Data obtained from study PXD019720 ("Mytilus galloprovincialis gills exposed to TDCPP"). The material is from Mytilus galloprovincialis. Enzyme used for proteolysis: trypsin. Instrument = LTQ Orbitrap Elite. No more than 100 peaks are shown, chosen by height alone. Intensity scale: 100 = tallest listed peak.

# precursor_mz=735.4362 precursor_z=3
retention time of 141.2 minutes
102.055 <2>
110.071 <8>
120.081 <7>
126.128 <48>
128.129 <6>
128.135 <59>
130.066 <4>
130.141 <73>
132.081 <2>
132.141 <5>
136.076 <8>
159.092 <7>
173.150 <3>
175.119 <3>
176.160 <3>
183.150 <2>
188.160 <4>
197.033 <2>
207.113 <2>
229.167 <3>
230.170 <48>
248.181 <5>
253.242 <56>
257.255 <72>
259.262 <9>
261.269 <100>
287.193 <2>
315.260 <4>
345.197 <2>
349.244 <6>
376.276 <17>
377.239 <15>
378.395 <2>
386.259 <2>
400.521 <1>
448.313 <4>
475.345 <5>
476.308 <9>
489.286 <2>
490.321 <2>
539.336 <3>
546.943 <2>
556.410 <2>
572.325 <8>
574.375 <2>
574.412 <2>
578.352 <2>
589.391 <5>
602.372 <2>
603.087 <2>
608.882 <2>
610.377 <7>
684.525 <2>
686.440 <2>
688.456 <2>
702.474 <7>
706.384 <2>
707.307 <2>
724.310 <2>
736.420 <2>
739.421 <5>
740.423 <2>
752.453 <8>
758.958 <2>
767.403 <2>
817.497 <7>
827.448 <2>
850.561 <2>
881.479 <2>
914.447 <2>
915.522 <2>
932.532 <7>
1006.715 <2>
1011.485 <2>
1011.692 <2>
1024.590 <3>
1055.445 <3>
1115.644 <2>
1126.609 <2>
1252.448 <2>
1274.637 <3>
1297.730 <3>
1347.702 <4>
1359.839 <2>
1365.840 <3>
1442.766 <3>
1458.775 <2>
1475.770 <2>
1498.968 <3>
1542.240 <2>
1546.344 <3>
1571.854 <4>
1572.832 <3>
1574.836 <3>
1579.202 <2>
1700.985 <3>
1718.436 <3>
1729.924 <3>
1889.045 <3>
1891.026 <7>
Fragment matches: 376.276 y(1), 475.345 y(2), 574.412 y(3), 702.474 y(4), 817.497 y(5), 932.532 y(6), 377.239 b(1), 476.308 b(2), 589.391 b(3), 752.453 b(4), 915.522 b(5), 349.244 a(1), 448.313 a(2), 120.081 immonium F, 136.076 immonium Y, 230.170 tag ion, 126.128 reporter ion, 128.129 reporter ion, 128.135 reporter ion, 130.141 reporter ion
Sequence: [TMT6plex]-FVLYYK[TMT6plex]DDQVVK[TMT6plex] (99%)
Modifications: a TMT 6/10/11-plex tag on the N-terminus, a TMT 6/10/11-plex tag on K6 and a TMT 6/10/11-plex tag on K12; Precursor error: +0.3 ppm; Explained intensity: 43%; Bonds covered: 11 of 11; Protein match: Poly [ADP-ribose] polymerase 10/14/15 (MGAL_10B061650, A0A8B6BUG8); Position in protein: 1442-1453; Order not fixed by the main ion series: none